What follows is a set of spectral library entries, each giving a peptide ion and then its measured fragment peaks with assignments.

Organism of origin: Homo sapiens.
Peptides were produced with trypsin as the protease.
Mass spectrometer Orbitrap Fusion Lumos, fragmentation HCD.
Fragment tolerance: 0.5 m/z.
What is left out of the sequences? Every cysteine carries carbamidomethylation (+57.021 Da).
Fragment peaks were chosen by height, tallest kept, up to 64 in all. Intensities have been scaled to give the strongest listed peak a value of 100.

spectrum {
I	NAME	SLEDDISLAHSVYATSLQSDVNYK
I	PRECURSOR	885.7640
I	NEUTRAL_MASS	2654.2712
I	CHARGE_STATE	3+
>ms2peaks
(173.08 : 100) <a2>
(185.10 : 16)
(201.11 : 56) <b2>
(229.09 : 24)
(244.16 : 15)
(298.13 : 15)
(310.14 : 20) <y2>
(328.17 : 23)
(330.14 : 17) <b3>
(424.21 : 23) <y3>
(438.29 : 14)
(444.30 : 21)
(445.22 : 17)
(466.19 : 23)
(506.28 : 17) <y4-17>
(523.24 : 15) <y4>
(542.25 : 16) <b5-18>
(560.20 : 16) <b5>
(725.33 : 36) <y6>
(726.34 : 17) <y6 iso1>
(792.40 : 14)
(800.32 : 17)
(808.36 : 19)
(809.37 : 14)
(820.40 : 14)
(829.32 : 15)
(836.39 : 23) <y7-17 or b16-18^2+>
(853.40 : 40) <y7>
(854.42 : 21) <y7 iso1>
(856.36 : 17) <y15^2+ or b8-17>
(868.28 : 14)
(879.34 : 19)
(920.15 : 22)
(966.51 : 30) <y8>
(980.47 : 16)
(992.18 : 16) <y18^2+>
(1044.21 : 54)
(1053.49 : 29) <y9>
(1058.37 : 14)
(1059.26 : 23)
(1082.59 : 17)
(1099.55 : 17)
(1114.76 : 14)
(1115.57 : 14)
(1136.82 : 14)
(1154.64 : 28) <y10>
(1155.64 : 24) <y10 iso1>
(1156.62 : 14)
(1163.96 : 32) <y21^2+>
(1164.80 : 20)
(1165.60 : 17)
(1179.67 : 26)
(1219.65 : 17)
(1225.67 : 18) <y11>
(1228.03 : 33) <y22^2+>
(1228.89 : 31)
(1230.35 : 15)
(1245.48 : 14)
(1246.54 : 17)
(1267.62 : 19) <b12>
(1282.63 : 24)
(1359.60 : 15)
(1388.65 : 24) <y12>
(1389.61 : 14) <y12 iso1>
}
Probability: 99%

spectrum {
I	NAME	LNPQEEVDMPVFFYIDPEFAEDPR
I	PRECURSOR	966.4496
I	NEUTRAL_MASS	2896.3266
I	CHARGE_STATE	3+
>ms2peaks
(169.18 : 6)
(175.18 : 7) <y1>
(197.12 : 9)
(200.11 : 6) <a2>
(200.97 : 7)
(217.03 : 5)
(226.06 : 7)
(227.07 : 8)
(228.08 : 8) <b2>
(267.14 : 6)
(272.14 : 100) <y2>
(273.09 : 12)
(283.17 : 5)
(310.76 : 7)
(314.16 : 7)
(344.15 : 10)
(355.19 : 9)
(463.25 : 8) <b8^2+>
(480.67 : 8) <y8^2+>
(484.10 : 5)
(555.23 : 5)
(587.14 : 7) <y5>
(598.05 : 5)
(599.26 : 5)
(615.30 : 5)
(654.26 : 7)
(661.98 : 7)
(689.27 : 7)
(698.20 : 12)
(699.23 : 6)
(700.55 : 6) <b12^2+>
(711.40 : 7) <b6>
(734.43 : 8) <y6>
(741.05 : 5)
(810.27 : 7) <b7>
(821.29 : 5)
(829.34 : 9)
(830.33 : 5)
(848.37 : 5)
(882.43 : 5)
(925.42 : 7) <b8>
(949.51 : 6)
(957.41 : 5)
(960.44 : 57) <y8>
(961.52 : 29) <y8 iso1>
(1025.45 : 6)
(1056.44 : 14) <b9>
(1057.53 : 8) <b9 iso1>
(1075.44 : 30) <y9>
(1076.48 : 12) <y9 iso1>
(1080.53 : 6)
(1153.99 : 5)
(1172.60 : 6)
(1173.50 : 6)
(1188.57 : 16) <y10>
(1189.47 : 12) <y10 iso1>
(1195.34 : 6)
(1252.49 : 8) <b11>
(1253.44 : 5) <b11 iso1>
(1319.49 : 5)
(1351.60 : 11) <y11>
(1352.60 : 6) <y11 iso1>
(1499.66 : 6)
(1645.64 : 5) <y13>
}
Probability: 99%

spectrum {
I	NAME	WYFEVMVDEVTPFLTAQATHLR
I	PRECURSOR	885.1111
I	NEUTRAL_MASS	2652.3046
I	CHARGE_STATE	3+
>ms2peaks
(159.12 : 25) <imm(W)>
(217.20 : 10)
(245.09 : 12)
(277.07 : 14)
(305.14 : 16)
(314.08 : 11)
(322.11 : 57) <a2>
(344.15 : 16)
(350.21 : 16) <b2>
(358.14 : 15)
(360.08 : 10)
(376.08 : 14)
(425.14 : 11) <y3>
(445.17 : 10)
(476.81 : 10)
(479.18 : 13) <b3-18>
(497.14 : 10) <b3>
(503.34 : 10)
(526.25 : 11) <y4>
(527.09 : 15)
(539.19 : 10)
(574.21 : 12)
(581.22 : 10)
(597.33 : 18) <y5>
(627.37 : 22)
(628.20 : 28)
(675.26 : 16)
(679.07 : 10)
(725.20 : 22) <b5 or y6>
(729.29 : 17)
(731.39 : 18)
(760.20 : 10)
(770.95 : 10)
(796.34 : 15) <y7>
(817.44 : 22)
(818.37 : 12)
(841.28 : 10)
(877.04 : 22)
(879.67 : 10)
(897.43 : 28) <y8>
(898.34 : 19) <y8 iso1>
(899.87 : 17)
(919.39 : 10)
(929.16 : 10)
(930.50 : 12)
(931.43 : 52)
(961.90 : 9)
(997.27 : 9)
(1010.56 : 18) <y9>
(1030.56 : 35)
(1053.64 : 11)
(1071.57 : 18)
(1129.62 : 21)
(1153.29 : 15)
(1157.71 : 10) <y10>
(1254.67 : 100) <y11>
(1255.67 : 89) <y11 iso1>
(1256.69 : 26)
(1289.62 : 26)
(1355.67 : 33) <y12>
(1356.67 : 22) <y12 iso1>
(1357.69 : 16)
(1360.62 : 10)
(1457.73 : 26)
}
Probability: 99%

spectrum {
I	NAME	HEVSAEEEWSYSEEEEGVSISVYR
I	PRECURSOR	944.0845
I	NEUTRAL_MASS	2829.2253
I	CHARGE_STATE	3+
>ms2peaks
(159.05 : 23) <imm(W)>
(175.14 : 14) <y1>
(217.05 : 8)
(241.11 : 16)
(259.11 : 20)
(267.12 : 12) <b2>
(321.16 : 9) <y2-17>
(338.20 : 26) <y2>
(346.08 : 12)
(366.18 : 8) <b3>
(370.10 : 9)
(388.13 : 8)
(437.25 : 13) <y3>
(456.45 : 6) <b8^2+>
(524.27 : 60) <y4 or b5>
(525.26 : 21)
(637.38 : 19) <y5>
(638.32 : 9) <y5 iso1>
(653.28 : 19) <b6>
(724.40 : 100) <y6>
(725.37 : 38) <y6 iso1>
(726.38 : 7)
(782.33 : 21) <b7 or b13^2+>
(783.34 : 9)
(823.46 : 17) <y7>
(824.40 : 10) <y7 iso1>
(880.54 : 68) <y8>
(881.54 : 35) <y8 iso1>
(882.54 : 7)
(883.35 : 6)
(893.37 : 8) <b8-18>
(911.35 : 59) <b8 or b15^2+>
(912.35 : 28)
(913.28 : 7)
(1009.52 : 39) <y9>
(1010.52 : 21) <y9 iso1>
(1011.53 : 7)
(1037.38 : 13)
(1038.44 : 8)
(1069.46 : 8) <a9>
(1079.42 : 7) <b9-18>
(1097.46 : 36) <b9 or b19^2+>
(1098.40 : 22)
(1099.34 : 8)
(1138.61 : 28) <y10>
(1139.55 : 20) <y10 iso1>
(1140.53 : 7)
(1166.50 : 28) <b10-18>
(1167.49 : 17) <b10-18 iso1>
(1184.52 : 22) <b10>
(1185.54 : 15) <b10 iso1>
(1267.64 : 23) <y11>
(1268.60 : 19) <y11 iso1>
(1329.54 : 14) <b11-18>
(1330.55 : 15) <b11-17>
(1347.59 : 15) <b11>
(1348.60 : 11) <b11 iso1>
(1396.65 : 12) <y12>
(1397.64 : 9) <y12 iso1>
(1434.59 : 9) <b12>
(1483.66 : 21) <y13>
(1484.67 : 17) <y13 iso1>
(1563.62 : 6) <b13>
(1646.67 : 6) <y14>
}
Probability: 99%

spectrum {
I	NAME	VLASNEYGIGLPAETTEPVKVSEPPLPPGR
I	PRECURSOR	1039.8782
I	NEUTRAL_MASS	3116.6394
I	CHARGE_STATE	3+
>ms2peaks
(185.07 : 17) <a2>
(213.17 : 15) <b2>
(244.12 : 4)
(284.14 : 7) <b3>
(298.13 : 5)
(313.18 : 3)
(331.08 : 7)
(402.19 : 8)
(409.26 : 4) <y4-17>
(426.25 : 20) <y4>
(427.30 : 4) <y4 iso1>
(450.18 : 4)
(468.16 : 5) <b5-17>
(476.31 : 5)
(569.30 : 4)
(597.21 : 7) <b6-17>
(611.24 : 4)
(614.29 : 6) <b6>
(629.29 : 5)
(636.38 : 4) <y6>
(686.79 : 6) <y13^2+>
(733.40 : 43) <y7>
(734.47 : 12) <y7 iso1>
(735.34 : 4)
(817.32 : 4) <b8-17>
(834.42 : 4) <b8>
(852.44 : 4) <y16^2+>
(853.05 : 4)
(862.43 : 3) <y8>
(947.42 : 4) <b9>
(949.49 : 14) <y9>
(950.42 : 3) <y9 iso1>
(953.10 : 4)
(992.12 : 4) <y19-18^2+>
(1001.24 : 100) <y19^2+>
(1002.04 : 14)
(1048.60 : 10) <y10>
(1049.58 : 5) <y10 iso1>
(1057.82 : 13) <y20^2+>
(1077.31 : 4)
(1086.35 : 90) <y21^2+>
(1087.18 : 12)
(1142.93 : 16) <y22^2+>
(1171.38 : 55) <y23^2+>
(1172.16 : 15)
(1176.62 : 8) <y11>
(1177.66 : 4) <y11 iso1>
(1252.93 : 45) <y24^2+>
(1253.67 : 8)
(1268.56 : 6) <b13-17>
(1308.39 : 5)
(1317.43 : 6) <y25^2+>
(1372.74 : 36) <y13>
(1373.84 : 26) <y13 iso1>
(1374.79 : 11)
(1418.15 : 11) <y27^2+>
(1438.72 : 4)
(1453.55 : 11) <y28^2+>
(1501.78 : 5) <y14>
(1502.84 : 4) <y14 iso1>
(1602.87 : 6) <y15>
(1603.83 : 5) <y15 iso1>
(1703.92 : 7) <y16>
(1704.97 : 5) <y16 iso1>
}
Probability: 90%

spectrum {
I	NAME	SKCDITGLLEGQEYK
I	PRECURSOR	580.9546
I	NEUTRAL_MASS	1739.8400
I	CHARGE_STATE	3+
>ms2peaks
(143.08 : 8)
(147.18 : 14) <y1>
(171.07 : 6)
(186.09 : 9)
(199.16 : 10) <b2-17>
(215.15 : 18)
(216.10 : 12)
(227.14 : 7)
(243.15 : 19)
(244.13 : 8)
(258.09 : 7)
(272.17 : 8)
(276.06 : 7)
(288.35 : 9)
(297.08 : 11)
(310.18 : 32) <y2>
(311.21 : 9)
(315.11 : 15)
(358.44 : 6)
(372.69 : 8) <b7-18^2+>
(381.72 : 14) <b7^2+>
(389.22 : 8)
(397.31 : 11)
(409.31 : 8)
(415.33 : 6)
(421.27 : 14) <y3-18>
(424.35 : 24)
(426.15 : 7)
(434.07 : 9) <y7^2+>
(438.32 : 14) <b8^2+>
(439.24 : 11) <y3>
(444.21 : 11)
(491.25 : 11) <b4>
(536.43 : 7)
(563.34 : 17)
(576.27 : 7) <a5>
(604.27 : 13) <b5>
(607.26 : 9) <y5-17>
(624.33 : 79) <y5>
(625.37 : 22) <y5 iso1>
(634.31 : 7)
(661.26 : 7)
(735.37 : 22) <y6-18>
(736.33 : 10)
(744.29 : 12)
(745.36 : 7)
(747.45 : 7)
(753.32 : 100) <y6>
(754.35 : 37) <y6 iso1>
(762.32 : 48) <b7>
(763.27 : 16) <b7 iso1>
(830.38 : 7)
(847.42 : 9)
(851.34 : 6)
(857.42 : 12) <b8-18>
(858.39 : 7)
(866.47 : 59) <y7>
(867.42 : 20) <y7 iso1>
(875.46 : 61) <b8>
(876.39 : 24) <b8 iso1>
(919.48 : 9)
(988.54 : 11) <b9>
(1036.54 : 12) <y9>
(1037.56 : 7) <y9 iso1>
}
Probability: 99%